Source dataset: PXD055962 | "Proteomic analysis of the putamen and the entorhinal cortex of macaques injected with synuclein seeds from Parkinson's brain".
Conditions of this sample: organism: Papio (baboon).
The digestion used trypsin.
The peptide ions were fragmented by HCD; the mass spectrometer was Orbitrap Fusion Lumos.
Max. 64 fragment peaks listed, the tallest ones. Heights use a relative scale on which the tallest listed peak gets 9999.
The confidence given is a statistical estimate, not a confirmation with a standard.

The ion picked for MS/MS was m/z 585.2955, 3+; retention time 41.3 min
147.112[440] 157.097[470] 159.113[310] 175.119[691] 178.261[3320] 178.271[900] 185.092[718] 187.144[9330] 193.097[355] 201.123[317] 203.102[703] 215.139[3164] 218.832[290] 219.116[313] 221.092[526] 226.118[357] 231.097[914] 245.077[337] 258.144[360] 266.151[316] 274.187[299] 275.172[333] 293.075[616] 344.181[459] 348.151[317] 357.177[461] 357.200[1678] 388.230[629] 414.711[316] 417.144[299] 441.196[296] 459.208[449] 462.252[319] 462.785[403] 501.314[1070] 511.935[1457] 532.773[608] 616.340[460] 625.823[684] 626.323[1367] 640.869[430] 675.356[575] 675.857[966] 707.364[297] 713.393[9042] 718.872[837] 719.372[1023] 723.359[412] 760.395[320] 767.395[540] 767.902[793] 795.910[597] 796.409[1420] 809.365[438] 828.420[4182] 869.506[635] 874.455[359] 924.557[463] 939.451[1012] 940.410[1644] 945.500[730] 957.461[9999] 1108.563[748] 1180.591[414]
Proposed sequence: YGPSVAAYADKINEQK
Probability: 90%
Modified residues: none; Calculated mass: 1752.8683 Da; Mass error: -2.0 ppm; Intensity explained: 14%; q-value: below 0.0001; Protein: ATP synthase subunit b (ATP5PB, A0A096N2L0); Observed mass: 1752.865 Da; Residues the ladder does not order: D10-E14
Identified fragments:
y1 147.112
a2 193.097
b2 221.092
y2-NH3 258.144
y2 275.172
y14 3+ 511.935
y11 2+ 625.823
y12 2+ 675.356
y13 2+ 718.872
y13 2+ isotope 719.372
y14 2+ 767.395
y14 2+ isotope 767.902
y15 2+ 795.910
y7 874.455
y8 945.500
y9 1108.563